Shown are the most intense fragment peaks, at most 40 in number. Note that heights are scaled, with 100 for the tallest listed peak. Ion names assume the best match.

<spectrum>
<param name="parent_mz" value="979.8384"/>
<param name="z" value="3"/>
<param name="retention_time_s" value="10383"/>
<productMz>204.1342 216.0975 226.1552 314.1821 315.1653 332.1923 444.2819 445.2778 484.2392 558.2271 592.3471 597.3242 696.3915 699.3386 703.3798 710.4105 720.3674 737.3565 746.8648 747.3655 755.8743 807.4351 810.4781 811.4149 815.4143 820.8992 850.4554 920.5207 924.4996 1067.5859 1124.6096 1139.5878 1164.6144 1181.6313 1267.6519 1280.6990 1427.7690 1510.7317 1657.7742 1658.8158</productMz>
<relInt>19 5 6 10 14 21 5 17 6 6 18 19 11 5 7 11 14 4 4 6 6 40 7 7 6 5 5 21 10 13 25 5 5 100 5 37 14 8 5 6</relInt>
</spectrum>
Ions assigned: {"y2 +GK": 204.1342, "y3 +Q": 332.1923, "y4 +I": 445.2778, "y5 +F": 592.3471, "y7 +SQ": 807.4351, "y8 +L": 920.5207, "y9 +F": 1067.5859, "y10 +G": 1124.6096, "y11 +G": 1181.6313, "y12 +V": 1280.6990, "y13 +F": 1427.7690, "b5": 597.3242, "b6 +I": 710.4105, "b8 +VD": 924.4996, "b10 +TN": 1139.5878, "b12 +GA": 1267.6519, "b15 +GDA": 1510.7317, "b15 2+": 755.8743, "y3-H2O": 314.1821, "y3-NH3": 315.1653, "y6-NH3": 703.3798, "y11-NH3": 1164.6144, "b15-H2O 2+": 746.8648, "b15-NH3 2+": 747.3655, "b16-NH3 2+": 820.8992, "internal TN": 216.0975, "internal PK": 226.1552, "internal PKEE": 484.2392, "internal PKEEIV": 696.3915}
Peptide candidates:
  LPKEEIVDTNGAGDAFVGGFLSQFIQGK [99%]
Mods: none; Error: +0.5 ppm; Backbone bonds with an ion: 16 of 27; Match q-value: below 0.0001; Protein: Adenosine kinase (adk-1, Q93934); Protein positions: 284-311; Observed mass: 2936.493 Da; Stretches of unproven order: L1-E5, V7-D8, T9-N10, G11-A12, G13-A15, S22-Q23, G27-K28

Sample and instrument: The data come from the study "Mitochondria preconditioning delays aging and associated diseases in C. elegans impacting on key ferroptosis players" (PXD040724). Sample origin: Caenorhabditis elegans. Enzyme: trypsin. The experiment used Q Exactive as its mass spectrometer.